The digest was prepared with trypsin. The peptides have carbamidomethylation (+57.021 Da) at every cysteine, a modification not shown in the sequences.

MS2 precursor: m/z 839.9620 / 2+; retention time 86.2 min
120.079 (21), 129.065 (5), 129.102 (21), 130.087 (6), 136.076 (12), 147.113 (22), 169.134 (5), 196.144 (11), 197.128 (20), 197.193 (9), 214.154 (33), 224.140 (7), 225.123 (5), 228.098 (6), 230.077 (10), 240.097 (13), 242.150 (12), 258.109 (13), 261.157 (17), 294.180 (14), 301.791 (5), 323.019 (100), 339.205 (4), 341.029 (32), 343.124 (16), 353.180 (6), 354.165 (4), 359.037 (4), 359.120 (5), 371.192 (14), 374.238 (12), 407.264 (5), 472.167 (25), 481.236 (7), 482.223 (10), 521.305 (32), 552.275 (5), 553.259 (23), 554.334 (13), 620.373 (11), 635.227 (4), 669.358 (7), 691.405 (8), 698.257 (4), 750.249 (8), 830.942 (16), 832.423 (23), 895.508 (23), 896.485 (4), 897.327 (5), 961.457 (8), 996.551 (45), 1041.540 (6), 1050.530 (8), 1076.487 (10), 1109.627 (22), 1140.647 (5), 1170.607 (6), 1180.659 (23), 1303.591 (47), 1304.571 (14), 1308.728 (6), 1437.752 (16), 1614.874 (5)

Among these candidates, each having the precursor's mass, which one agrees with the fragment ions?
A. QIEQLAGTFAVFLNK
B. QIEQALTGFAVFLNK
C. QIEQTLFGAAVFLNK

Choose B, QIEQALTGFAVFLNK. The counts of b and y ions that match are 12 for A, 14 for B and 11 for C.

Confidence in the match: high
Interpreted peaks: y1+ (147.113) | y2+ (261.157) | y3+ (374.238) | y4+ (521.305) | y5+ (620.373) | y6+ (691.405) | y8+ (895.508) | y9+ (996.551) | y10+ (1109.627) | y11+ (1180.659) | y12+ (1308.728) | y13+ (1437.752) | b2+ (242.150) | b3+ (371.192) | y1-H2O+ (129.102) | y1-NH3+ (130.087) | b2-H2O+ (224.140) | b2-NH3+ (225.123) | b3-H2O+ (353.180) | b3-NH3+ (354.165) | b4-H2O+ (481.236) | b4-NH3+ (482.223) | b5-H2O+ (552.275) | b5-NH3+ (553.259) | b10-H2O+ (1041.540) | a2+ (214.154) | precursor-H2O++ (830.942) | internal EQ-H2O (240.097) | internal EQ (258.109) | imm. F (120.079)